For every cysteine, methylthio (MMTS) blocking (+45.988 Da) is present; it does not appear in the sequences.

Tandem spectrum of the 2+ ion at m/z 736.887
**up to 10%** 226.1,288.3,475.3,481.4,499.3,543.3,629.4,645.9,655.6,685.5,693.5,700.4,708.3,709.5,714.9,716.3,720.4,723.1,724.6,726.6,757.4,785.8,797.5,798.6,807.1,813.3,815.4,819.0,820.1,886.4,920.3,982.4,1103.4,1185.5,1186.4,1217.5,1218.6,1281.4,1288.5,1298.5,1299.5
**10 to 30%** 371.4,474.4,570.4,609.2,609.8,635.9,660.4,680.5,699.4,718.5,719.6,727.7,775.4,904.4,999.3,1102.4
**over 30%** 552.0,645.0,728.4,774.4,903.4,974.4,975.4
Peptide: LAADKAENWWLR
Posterior probability: 99%
Alternatives: none found
Formula: C68H101N19O18
Monoisotopic mass: 1471.7572 Da
Cleavages seen: 11 of 11
Residues the ladder does not order: none
Identified fragments:
- 288.3: y2
- 371.4: b4
- 474.4: y3
- 475.3: y3 M+1
- 481.4: b5-H2O
- 499.3: b5
- 552.0: y8²⁺
- 570.4: b6
- 609.2: y9²⁺
- 635.9: y10-H2O²⁺
- 645.0: y10²⁺
- 660.4: y4
- 680.5: y11²⁺
- 699.4: b7
- 700.4: b7 M+1
- 727.7: precursor-H2O²⁺
- 757.4: y5-NH3
- 774.4: y5
- 775.4: y5 M+1
- 813.3: b8
- 886.4: y6-NH3
- 903.4: y6
- 904.4: y6 M+1
- 974.4: y7
- 975.4: y7 M+1
- 982.4: b9-NH3
- 999.3: b9
- 1102.4: y8
- 1103.4: y8 M+1
- 1185.5: b10
- 1186.4: b10 M+1
- 1217.5: y9
- 1218.6: y9 M+1
- 1288.5: y10
- 1298.5: b11
- 1299.5: b11 M+1

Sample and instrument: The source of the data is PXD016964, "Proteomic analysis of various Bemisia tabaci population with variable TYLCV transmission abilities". Sample organism: Bemisia tabaci. The sample: material: whole adult insects; medium: cotton seedlings. enzyme=trypsin. The experiment used LTQ Orbitrap Velos as its mass spectrometer. Fragment m/z values are accurate only to about 0.5.